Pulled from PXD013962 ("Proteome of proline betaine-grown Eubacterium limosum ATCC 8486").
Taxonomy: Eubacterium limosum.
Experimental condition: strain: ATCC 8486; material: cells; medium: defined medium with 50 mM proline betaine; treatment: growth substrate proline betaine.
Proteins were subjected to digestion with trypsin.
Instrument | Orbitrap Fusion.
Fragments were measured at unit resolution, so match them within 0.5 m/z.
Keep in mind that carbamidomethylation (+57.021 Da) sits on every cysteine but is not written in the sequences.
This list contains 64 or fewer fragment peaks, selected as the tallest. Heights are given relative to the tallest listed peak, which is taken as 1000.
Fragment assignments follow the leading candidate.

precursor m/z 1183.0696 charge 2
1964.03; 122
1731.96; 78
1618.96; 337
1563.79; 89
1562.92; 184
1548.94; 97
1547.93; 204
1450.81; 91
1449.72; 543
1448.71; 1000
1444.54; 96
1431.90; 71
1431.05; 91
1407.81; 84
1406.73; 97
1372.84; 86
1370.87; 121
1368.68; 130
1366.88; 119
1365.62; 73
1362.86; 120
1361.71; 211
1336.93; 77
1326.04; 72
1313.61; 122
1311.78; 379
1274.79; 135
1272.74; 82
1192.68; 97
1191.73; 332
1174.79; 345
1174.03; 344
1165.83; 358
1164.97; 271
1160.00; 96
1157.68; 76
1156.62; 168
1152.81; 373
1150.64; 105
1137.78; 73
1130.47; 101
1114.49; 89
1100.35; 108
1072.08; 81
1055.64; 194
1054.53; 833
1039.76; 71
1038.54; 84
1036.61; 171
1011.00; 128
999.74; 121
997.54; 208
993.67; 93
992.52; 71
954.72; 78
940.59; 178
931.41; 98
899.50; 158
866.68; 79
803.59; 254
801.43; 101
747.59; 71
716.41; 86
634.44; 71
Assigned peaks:
716.41,y6
803.59,y7 +S
940.59,y8 +H
997.54,y9 +G
1054.53,y10 +G
1191.73,y11 +H
1361.71,y13 +GL
1448.71,y14 +S
1547.93,y15 +V
1618.96,y16 +A
1731.96,y17 +L
866.68,y17++
931.41,y18++ +E
634.44,b6
747.59,b7 +L
1311.78,b13
1368.68,b14 +G
1562.92,b16 +GH
1964.03,b20
1036.61,y10-H2O
899.50,b9-H2O
1156.62,b12-H2O
1174.03,precursor-H2O++
1055.64,y10 isotope
1157.68,b12-H2O isotope
1192.68,y11 isotope
1362.86,y13 isotope
1449.72,y14 isotope
1548.94,y15 isotope
1563.79,b16 isotope
What it could be:
* SGLSCELAVSGLHGGHSGQEINR: secure
Modifications: only the fixed ones
Backbone bonds with an ion: 13 of 22
Observed mass: 2364.125 Da
Residues whose order the peaks leave open: S1-C5, G11-L12, G18-E20, I21-R23